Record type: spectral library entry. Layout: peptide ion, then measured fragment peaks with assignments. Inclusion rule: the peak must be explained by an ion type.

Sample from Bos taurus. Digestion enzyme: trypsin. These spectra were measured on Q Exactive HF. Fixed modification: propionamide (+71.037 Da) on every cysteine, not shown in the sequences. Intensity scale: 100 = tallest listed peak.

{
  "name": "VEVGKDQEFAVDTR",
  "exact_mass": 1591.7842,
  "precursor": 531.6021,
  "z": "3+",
  "data": [[120.081,22,"imm F"],[175.119,7,"y1"],[186.124,16,"int(GK)"],[201.123,69,"a2"],[219.112,2,"int(FA)"],[229.118,56,"b2"],[244.093,2,"int(DQ)"],[245.635,2,"y4(2+)"],[259.140,2,"y2-NH3"],[276.167,100,"y2"],[285.193,3,"int(VGK)"],[301.151,2,"int(GKD)"],[328.187,2,"b3"],[373.135,3,"int(DQE)"],[391.192,14,"y3"],[400.222,7,"int(VGKD)"],[490.260,17,"y4"],[561.298,30,"y5"],[604.798,8,"y10(2+)"],[624.796,2,"y11-NH3(2+)"],[633.309,20,"y11(2+)"],[673.839,4,"y12-H2O(2+)"],[682.842,27,"y12(2+)"],[708.368,23,"y6"],[738.359,10,"y13-H2O(2+)"],[747.366,8,"y13(2+)"],[837.408,10,"y7"],[885.431,7,"b8"],[948.443,4,"y8-NH3"],[965.467,10,"y8"],[1080.494,20,"y9"],[1265.619,2,"y11"]]
}
Match confidence: 99%

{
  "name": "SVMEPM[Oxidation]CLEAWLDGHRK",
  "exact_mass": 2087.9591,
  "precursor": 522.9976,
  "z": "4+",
  "data": [[147.113,21,"y1"],[159.092,30,"imm W"],[159.113,100,"a2"],[187.107,39,"b2"],[249.152,12,"y4(2+)"],[363.206,9,"y6(2+)"],[419.141,10,"int(PM[Oxidation]C)"],[456.246,16,"y7(2+)"],[491.763,16,"y8(2+)"],[497.294,35,"y4"],[547.283,18,"y9-H2O(2+)"],[548.268,33,"y13(3+)"],[556.284,33,"y9(2+)"],[612.320,43,"y5"],[699.850,18,"y11(2+)"],[725.405,21,"y6"],[789.893,12,"y13-CH4SO(2+)"],[790.391,17,"y13-CH4SO(2+) iso1"],[821.896,17,"y13(2+)"],[911.477,10,"y7"],[982.526,10,"y8"],[1111.557,8,"y9"]]
}
Match confidence: 95%

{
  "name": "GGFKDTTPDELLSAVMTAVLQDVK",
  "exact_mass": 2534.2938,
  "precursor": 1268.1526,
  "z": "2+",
  "data": [[201.124,6,"int(LS)"],[246.180,14,"y2"],[276.169,11,"int(FK)"],[357.176,10,"int(LQD)"],[361.209,9,"y3"],[390.214,8,"b4"],[487.231,11,"b5-H2O"],[489.269,7,"y4"],[505.240,28,"b5"],[588.275,12,"b6-H2O"],[602.352,29,"y5"],[606.286,22,"b6"],[689.320,31,"b7-H2O"],[701.419,9,"y6"],[707.336,51,"b7"],[873.504,11,"y8"],[919.410,10,"b9"],[1004.538,22,"y9"],[1103.608,17,"y10"],[1137.594,8,"y21(2+)"],[1145.548,7,"b22(2+)"],[1161.521,10,"b11"],[1174.643,13,"y11"],[1259.142,15,"precursor-H2O(2+)"],[1261.696,33,"y12"],[1274.616,19,"b12"],[1343.623,9,"b13-H2O"],[1361.652,10,"b13"],[1374.754,16,"y13"],[1432.681,10,"b14"],[1487.854,16,"y14"],[1531.758,12,"b15"],[1616.883,15,"y15"],[1828.983,100,"y17"],[1834.868,8,"b18"],[1930.014,17,"y18"],[1933.928,14,"b19"],[2031.068,15,"y19"],[2146.088,13,"y20"]]
}
Match confidence: 99%

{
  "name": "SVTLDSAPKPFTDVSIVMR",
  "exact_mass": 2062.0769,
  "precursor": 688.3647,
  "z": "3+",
  "data": [[159.113,90,"a2"],[175.119,28,"y1"],[187.108,38,"b2"],[187.144,43,"int(TL-CO)"],[215.138,26,"int(TL)"],[226.155,61,"int(PK)"],[229.117,13,"int(LD)"],[270.145,16,"b3-H2O"],[288.154,19,"b3"],[383.231,14,"b4-H2O"],[605.342,35,"y5"],[695.378,18,"y12(2+)"],[704.411,16,"y6"],[774.412,28,"y14(2+)"],[831.928,55,"y15(2+)"],[888.475,17,"y16(2+)"],[938.991,45,"y17(2+)"],[1164.601,100,"y10"],[1389.758,21,"y12"]]
}
Match confidence: 99%